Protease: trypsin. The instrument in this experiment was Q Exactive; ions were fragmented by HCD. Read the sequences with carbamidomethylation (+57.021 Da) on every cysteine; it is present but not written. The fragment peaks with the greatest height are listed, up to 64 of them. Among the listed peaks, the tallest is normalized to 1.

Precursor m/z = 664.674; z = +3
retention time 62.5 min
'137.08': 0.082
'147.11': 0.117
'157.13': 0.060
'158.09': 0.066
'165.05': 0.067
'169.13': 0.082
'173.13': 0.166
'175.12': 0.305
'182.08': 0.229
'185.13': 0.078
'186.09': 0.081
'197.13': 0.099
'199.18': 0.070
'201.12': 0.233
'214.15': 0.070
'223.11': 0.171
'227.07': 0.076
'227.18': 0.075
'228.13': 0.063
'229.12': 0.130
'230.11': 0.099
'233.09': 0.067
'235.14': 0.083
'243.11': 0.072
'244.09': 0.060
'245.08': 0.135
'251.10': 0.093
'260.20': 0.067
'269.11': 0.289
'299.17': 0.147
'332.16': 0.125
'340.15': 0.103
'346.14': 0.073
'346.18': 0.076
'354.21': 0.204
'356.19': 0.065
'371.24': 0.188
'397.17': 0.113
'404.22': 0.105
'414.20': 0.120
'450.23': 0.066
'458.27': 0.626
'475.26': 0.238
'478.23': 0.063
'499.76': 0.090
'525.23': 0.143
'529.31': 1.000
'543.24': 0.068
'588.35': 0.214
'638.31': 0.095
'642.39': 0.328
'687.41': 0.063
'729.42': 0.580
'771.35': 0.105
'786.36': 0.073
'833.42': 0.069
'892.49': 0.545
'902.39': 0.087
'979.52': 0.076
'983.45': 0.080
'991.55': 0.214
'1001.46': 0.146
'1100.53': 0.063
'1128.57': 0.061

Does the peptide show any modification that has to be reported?
No, there is none to report.

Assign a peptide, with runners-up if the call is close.
EDLGQIDMVVYSLASPVR
Confidence in the match: 0.99

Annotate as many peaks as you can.
157.13 -> internal LA-CO | 158.09 -> y1-NH3 | 169.13 -> internal PV-CO | 173.13 -> internal SL-CO | 175.12 -> y1 | 185.13 -> internal LA | 186.09 -> internal GQ | 197.13 -> internal PV | 201.12 -> internal SL | 223.11 -> internal YS-CO | 227.07 -> b2-H2O | 229.12 -> internal DL | 233.09 -> internal YS-H2O | 245.08 -> b2 | 251.10 -> internal YS | 299.17 -> internal LGQ | 340.15 -> b3-H2O | 346.14 -> internal DMV | 354.21 -> y3-NH3 | 371.24 -> y3 | 397.17 -> b4-H2O | 414.20 -> internal DLGQ | 458.27 -> y4 | 525.23 -> b5-H2O | 529.31 -> y5 | 543.24 -> b5 | 638.31 -> b6-H2O | 642.39 -> y6 | 729.42 -> y7 | 771.35 -> b7 | 892.49 -> y8 | 902.39 -> b8 | 983.45 -> b9-H2O | 991.55 -> y9 | 1001.46 -> b9 | 1100.53 -> b10